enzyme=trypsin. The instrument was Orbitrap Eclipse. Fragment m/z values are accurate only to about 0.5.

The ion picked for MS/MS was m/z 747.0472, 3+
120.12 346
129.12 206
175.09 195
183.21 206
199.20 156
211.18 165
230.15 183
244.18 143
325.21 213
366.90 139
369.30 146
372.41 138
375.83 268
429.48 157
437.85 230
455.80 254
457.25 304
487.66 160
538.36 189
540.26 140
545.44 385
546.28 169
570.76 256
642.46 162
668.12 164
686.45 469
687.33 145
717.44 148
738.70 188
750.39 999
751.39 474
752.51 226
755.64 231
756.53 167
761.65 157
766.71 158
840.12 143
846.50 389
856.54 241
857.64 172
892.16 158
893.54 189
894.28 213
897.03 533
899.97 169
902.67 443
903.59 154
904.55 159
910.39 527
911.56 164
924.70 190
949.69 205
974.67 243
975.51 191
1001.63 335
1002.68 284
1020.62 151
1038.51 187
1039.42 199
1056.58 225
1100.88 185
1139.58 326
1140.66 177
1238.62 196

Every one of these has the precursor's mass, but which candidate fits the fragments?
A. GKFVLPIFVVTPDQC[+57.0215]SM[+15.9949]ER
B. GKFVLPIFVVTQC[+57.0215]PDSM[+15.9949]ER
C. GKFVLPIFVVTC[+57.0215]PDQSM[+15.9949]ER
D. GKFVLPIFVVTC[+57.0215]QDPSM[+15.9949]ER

Best fit: B

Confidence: 0.99
Peak annotations:
- Imm-F, 120.12
- y1, 175.09
- y6^2, 375.83
- y7^2, 455.80
- y4, 538.36
- b5, 545.44
- b5 M+1, 546.28
- b6, 642.46
- y6, 750.39
- y6 M+1, 751.39
- b7, 755.64
- b8, 902.67
- b8 M+1, 903.59
- y15^2, 904.55
- y7, 910.39
- y7 M+1, 911.56
- b9, 1001.63
- y8, 1038.51
- b10, 1100.88
- y9, 1139.58
- y9 M+1, 1140.66
- y10, 1238.62